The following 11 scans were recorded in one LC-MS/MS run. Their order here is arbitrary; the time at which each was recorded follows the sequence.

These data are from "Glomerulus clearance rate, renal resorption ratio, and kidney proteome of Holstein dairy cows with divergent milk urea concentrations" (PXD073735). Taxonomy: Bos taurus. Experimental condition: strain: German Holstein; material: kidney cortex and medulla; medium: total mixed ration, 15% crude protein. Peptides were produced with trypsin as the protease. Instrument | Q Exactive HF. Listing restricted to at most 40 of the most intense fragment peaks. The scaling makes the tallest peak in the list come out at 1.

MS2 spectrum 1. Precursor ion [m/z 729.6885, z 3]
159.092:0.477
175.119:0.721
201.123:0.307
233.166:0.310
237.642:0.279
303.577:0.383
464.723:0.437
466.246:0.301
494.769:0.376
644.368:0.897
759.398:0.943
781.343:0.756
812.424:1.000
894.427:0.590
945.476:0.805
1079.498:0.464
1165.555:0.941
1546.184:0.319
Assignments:
175.119: y1 +R
644.368: y5
759.398: y6 +D
945.476: y7 +W
1165.555: y9 +GY
466.246: b4
781.343: b7 +GEE
894.427: b8 +L
1079.498: b10 +QG
464.723: y7-NH3++
159.092: W immonium
Call: SQHLGEELQGYWDQEVLR
Certainty: confident
RT: 62.3 min

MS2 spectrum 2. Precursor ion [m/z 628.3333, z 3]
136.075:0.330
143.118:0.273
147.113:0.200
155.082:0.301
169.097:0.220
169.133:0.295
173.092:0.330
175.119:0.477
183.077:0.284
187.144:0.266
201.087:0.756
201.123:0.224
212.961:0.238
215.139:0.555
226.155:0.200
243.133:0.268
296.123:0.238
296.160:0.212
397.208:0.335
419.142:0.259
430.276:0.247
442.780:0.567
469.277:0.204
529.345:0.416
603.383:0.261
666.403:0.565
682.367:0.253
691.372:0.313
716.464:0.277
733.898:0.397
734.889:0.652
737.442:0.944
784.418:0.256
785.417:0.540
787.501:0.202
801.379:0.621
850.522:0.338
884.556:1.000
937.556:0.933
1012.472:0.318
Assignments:
175.119: y1 +R
430.276: y4 +LAA
529.345: y5 +V
666.403: y6 +H
737.442: y7 +A
850.522: y8 +I
937.556: y9 +S
469.277: y9++
691.372: y13++
734.889: y14++ +S
785.417: y15++ +T
201.087: b2 +EA
682.367: y13-H2O++
183.077: b2-H2O
296.160: b3-H2O
397.208: b4-H2O
173.092: a2
187.144: internal-LT-CO
201.123: internal-IS
215.139: internal-LT
419.142: internal-SESD
Call: EALTSESDISIAHVLAAR
Certainty: confident
RT: 61.8 min

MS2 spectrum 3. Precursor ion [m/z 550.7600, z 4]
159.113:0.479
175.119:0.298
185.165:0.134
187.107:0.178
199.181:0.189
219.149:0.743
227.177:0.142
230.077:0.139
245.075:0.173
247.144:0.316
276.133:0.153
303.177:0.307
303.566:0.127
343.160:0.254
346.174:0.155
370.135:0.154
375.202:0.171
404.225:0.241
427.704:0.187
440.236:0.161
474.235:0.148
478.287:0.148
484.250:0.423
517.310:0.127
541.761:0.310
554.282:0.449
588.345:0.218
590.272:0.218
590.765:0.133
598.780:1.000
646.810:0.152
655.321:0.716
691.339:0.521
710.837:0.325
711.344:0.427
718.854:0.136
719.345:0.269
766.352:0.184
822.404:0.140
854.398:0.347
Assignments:
175.119: y1 +R
303.177: y2 +Q
440.236: y3 +H
554.282: y4 +N
691.339: y5 +H
346.174: y5++
854.398: y6 +Y
427.704: y6++
484.250: y7++ +L
541.761: y8++ +D
598.780: y9++ +N
655.321: y10++ +L
719.345: y11++ +Q
590.272: y14+++ +SDE
247.144: b2 +VF
375.202: b3 +Q
646.810: y10-NH3++
710.837: y11-NH3++
219.149: a2
230.077: internal-ND
245.075: internal-DE
276.133: internal-FQ
343.160: internal-LND
711.344: y11-NH3++ M+1
Call: VFQGSDEQLNDLYHNHQR
Certainty: confident
RT: 38.0 min

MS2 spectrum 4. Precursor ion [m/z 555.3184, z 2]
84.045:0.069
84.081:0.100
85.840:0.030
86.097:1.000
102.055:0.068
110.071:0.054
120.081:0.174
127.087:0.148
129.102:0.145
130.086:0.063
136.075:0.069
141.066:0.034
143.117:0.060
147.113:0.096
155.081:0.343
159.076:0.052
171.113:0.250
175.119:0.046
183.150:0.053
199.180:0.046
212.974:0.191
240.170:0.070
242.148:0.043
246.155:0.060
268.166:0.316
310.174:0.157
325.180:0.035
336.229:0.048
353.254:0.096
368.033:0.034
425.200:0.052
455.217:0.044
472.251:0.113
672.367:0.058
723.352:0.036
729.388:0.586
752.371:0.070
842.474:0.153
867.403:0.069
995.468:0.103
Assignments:
175.119: y1 +R
246.155: y2 +A
472.251: y4 +PE
672.367: y6 +SL
729.388: y7 +G
842.474: y8 +I
155.081: b2 +GP
268.166: b3 +L
127.087: a2
240.170: a3
84.045: E-H2O immonium
86.097: L/I immonium
102.055: E immonium
Call: GPLIGSLPEAR
Certainty: confident
Further peaks fit a co-eluting peptide: LGADDVIDYK, charge 2, m/z 554.78; its peaks: y1 147.113, b2 171.113, b3 242.148, y2 310.174, y3 425.200, y7 867.403, y9 995.468
RT: 47.5 min

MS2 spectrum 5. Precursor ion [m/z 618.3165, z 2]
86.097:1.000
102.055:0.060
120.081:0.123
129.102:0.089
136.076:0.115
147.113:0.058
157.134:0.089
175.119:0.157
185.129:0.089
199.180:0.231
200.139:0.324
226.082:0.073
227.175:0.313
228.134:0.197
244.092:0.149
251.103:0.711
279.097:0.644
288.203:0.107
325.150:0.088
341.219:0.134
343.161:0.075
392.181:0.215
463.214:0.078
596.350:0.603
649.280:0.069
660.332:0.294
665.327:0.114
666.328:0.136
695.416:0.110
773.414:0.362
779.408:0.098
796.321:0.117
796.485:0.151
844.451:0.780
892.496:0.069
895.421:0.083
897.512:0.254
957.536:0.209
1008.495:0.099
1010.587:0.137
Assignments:
175.119: y1 +R
288.203: y2 +L
660.332: y5 +NEE
773.414: y6 +L
844.451: y7 +A
957.536: y8 +I
279.097: b2 +DY
392.181: b3 +I
463.214: b4 +A
251.103: a2
157.134: internal-IA-CO
185.129: internal-IA
200.139: internal-LN-CO
226.082: internal-NE-H2O
228.134: internal-LN
244.092: internal-NE
86.097: L/I immonium
102.055: E immonium
136.076: Y immonium
Call: DYIALNEELR
Certainty: confident
RT: 54.6 min

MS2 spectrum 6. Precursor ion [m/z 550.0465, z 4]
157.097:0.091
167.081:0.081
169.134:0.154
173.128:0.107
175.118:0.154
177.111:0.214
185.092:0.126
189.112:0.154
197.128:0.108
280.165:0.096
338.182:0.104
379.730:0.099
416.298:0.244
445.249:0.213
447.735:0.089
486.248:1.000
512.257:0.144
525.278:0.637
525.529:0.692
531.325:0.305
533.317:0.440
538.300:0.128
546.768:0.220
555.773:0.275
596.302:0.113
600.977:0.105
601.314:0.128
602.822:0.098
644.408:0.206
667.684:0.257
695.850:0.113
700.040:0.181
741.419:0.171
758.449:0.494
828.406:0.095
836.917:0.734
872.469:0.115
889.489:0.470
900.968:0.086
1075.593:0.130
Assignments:
175.118: y1 +R
416.298: y3 +KL
531.325: y4 +D
644.408: y5 +L
758.449: y6 +N
379.730: y6++
889.489: y7 +M
445.249: y7++
1075.593: y9 +SV
538.300: y9++
602.822: y10++ +E
695.850: y12++ +GE
836.917: y15++ +PNA
900.968: y16++ +K
600.977: y16+++
667.684: y18+++ +SI
700.040: y19+++ +P
525.278: y19++++
197.128: b2 +VP
741.419: y6-NH3
872.469: y7-NH3
828.406: y15-NH3++
596.302: b12-H2O++
169.134: a2
157.097: internal-PS-CO
167.081: internal-PS-H2O
185.092: internal-PS
525.529: y19++++ M+1
601.314: y16+++ M+1
Call: VPSIKPNAGEESVMNLDKLR
Certainty: confident
RT: 47.9 min

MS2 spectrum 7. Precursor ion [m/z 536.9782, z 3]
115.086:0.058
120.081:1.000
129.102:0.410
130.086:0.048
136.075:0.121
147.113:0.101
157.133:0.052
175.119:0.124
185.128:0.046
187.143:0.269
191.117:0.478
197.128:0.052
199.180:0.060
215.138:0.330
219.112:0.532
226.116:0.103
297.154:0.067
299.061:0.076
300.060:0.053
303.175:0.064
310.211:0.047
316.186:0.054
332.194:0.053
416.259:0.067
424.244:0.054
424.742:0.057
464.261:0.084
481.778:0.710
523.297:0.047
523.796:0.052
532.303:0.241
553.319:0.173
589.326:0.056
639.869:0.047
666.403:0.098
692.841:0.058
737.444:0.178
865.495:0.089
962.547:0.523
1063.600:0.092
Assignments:
175.119: y1 +R
303.175: y2 +Q
416.259: y3 +I
553.319: y4 +H
666.403: y5 +L
737.444: y6 +A
865.495: y7 +Q
962.547: y8 +P
481.778: y8++
1063.600: y9 +T
532.303: y9++
219.112: b2 +FA
332.194: b3 +L
424.742: y7-NH3++
523.297: y9-H2O++
523.796: y9-NH3++
191.117: a2
157.133: internal-AL-CO
185.128: internal-AL
187.143: internal-LT-CO
197.128: internal-LT-H2O
215.138: internal-LT
226.116: internal-PQ
297.154: internal-PQA
316.186: internal-TLT
120.081: F immonium
Call: FALTLTPQALHIQR
Certainty: confident
RT: 60.0 min

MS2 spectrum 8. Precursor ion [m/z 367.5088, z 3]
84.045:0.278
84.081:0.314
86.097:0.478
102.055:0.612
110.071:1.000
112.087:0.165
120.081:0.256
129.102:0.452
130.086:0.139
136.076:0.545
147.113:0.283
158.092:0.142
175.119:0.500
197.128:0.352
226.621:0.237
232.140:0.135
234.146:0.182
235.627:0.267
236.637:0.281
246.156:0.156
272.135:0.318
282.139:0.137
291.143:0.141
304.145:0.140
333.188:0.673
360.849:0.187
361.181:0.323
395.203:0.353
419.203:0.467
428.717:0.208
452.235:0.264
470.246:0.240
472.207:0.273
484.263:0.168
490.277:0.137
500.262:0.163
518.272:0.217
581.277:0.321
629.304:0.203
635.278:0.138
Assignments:
175.119: y1 +R
232.140: y2 +G
395.203: y3 +Y
629.304: y5 +YA
635.278: b5
158.092: y1-NH3
84.045: E-H2O immonium
102.055: E immonium
112.087: R-NH3 immonium
136.076: Y immonium
Call: AREDYAYGR
Certainty: confident
RT: 13.2 min

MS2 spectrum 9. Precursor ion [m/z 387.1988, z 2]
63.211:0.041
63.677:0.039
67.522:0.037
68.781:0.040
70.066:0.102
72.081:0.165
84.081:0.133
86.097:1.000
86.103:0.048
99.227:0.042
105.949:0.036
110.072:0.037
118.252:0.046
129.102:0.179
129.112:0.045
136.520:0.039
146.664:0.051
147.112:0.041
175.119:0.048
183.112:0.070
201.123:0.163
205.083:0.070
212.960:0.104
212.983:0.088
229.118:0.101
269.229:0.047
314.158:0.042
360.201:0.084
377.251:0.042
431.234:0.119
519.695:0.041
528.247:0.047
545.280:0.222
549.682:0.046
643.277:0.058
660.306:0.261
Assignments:
175.119: y1 +R
360.201: y3 +NA
431.234: y4 +A
545.280: y5 +N
660.306: y6 +D
229.118: b2 +ID
528.247: b5 +NAN
643.277: y6-NH3
201.123: a2
86.097: L/I immonium
129.112: R immonium
Call: IDNANAR
Certainty: confident
RT: 6.7 min

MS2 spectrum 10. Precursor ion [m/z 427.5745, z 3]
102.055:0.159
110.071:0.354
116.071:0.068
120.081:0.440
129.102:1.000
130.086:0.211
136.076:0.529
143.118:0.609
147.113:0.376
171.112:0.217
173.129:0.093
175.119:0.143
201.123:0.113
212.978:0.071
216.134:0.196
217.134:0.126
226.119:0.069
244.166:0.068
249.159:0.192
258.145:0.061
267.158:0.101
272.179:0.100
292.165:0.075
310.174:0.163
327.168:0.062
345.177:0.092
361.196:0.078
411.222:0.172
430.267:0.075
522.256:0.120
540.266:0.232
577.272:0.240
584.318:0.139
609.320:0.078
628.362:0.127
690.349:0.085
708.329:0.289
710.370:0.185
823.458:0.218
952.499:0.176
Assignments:
147.113: y1 +K
310.174: y2 +Y
411.222: y3 +T
540.266: y4 +E
710.370: y6 +GL
823.458: y7 +L
952.499: y8 +E
584.318: y10++ +SK
201.123: b2 +LS
628.362: b6
129.102: y1-H2O
130.086: y1-NH3
292.165: y2-H2O
522.256: y4-H2O
173.129: a2
327.168: internal-SKE-H2O
345.177: internal-SKE
102.055: E immonium
136.076: Y immonium
Call: LSKELGLETYK
Certainty: confident
RT: 33.4 min

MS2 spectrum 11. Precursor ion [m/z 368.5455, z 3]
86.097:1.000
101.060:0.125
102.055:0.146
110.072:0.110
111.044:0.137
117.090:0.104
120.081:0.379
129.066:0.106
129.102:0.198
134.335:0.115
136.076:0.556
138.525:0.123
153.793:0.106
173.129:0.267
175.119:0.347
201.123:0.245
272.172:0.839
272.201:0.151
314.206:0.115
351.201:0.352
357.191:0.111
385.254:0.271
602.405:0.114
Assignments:
175.119: y1 +R
272.172: y2 +P
385.254: y3 +L
201.123: b2 +TV
314.206: b3 +L
173.129: a2
86.097: L/I immonium
136.076: Y immonium
Call: TVLQNYLPR
Certainty: confident
RT: 47.7 min